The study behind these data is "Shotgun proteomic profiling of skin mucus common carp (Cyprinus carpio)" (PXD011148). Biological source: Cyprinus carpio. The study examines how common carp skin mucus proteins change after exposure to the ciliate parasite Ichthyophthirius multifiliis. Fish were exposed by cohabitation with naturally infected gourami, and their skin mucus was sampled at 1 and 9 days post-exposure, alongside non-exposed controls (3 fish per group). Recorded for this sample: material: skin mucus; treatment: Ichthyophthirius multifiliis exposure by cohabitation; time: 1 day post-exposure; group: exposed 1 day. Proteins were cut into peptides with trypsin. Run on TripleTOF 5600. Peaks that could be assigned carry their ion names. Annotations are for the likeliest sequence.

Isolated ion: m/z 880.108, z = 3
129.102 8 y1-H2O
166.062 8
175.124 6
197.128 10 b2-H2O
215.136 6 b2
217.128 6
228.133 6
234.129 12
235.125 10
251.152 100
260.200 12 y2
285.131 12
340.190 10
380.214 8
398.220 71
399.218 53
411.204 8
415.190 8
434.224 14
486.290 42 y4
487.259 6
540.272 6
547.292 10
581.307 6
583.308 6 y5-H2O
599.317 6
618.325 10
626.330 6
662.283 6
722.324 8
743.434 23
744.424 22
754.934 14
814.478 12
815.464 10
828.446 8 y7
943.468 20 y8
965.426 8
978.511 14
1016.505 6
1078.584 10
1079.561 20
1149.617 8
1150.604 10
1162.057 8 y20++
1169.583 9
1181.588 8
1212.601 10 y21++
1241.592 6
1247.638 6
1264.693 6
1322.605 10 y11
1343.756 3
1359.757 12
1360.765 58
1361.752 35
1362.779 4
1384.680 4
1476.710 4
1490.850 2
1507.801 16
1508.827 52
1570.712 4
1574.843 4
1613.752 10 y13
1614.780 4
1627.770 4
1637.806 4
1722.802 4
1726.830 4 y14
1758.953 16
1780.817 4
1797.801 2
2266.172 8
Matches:
  ITTGPLEAELYKSEYDVQDPELK (probable, 90%)
Modified residues: none; Formula: C118H184N26O42; Share of listed intensity explained: 16%; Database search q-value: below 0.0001; Taxon: Cyprinus carpio; Order not fixed by the main ion series: I1-T2, G4-E9, Y11-K12, S13-Y15, V17-D19, P20-E21, L22-K23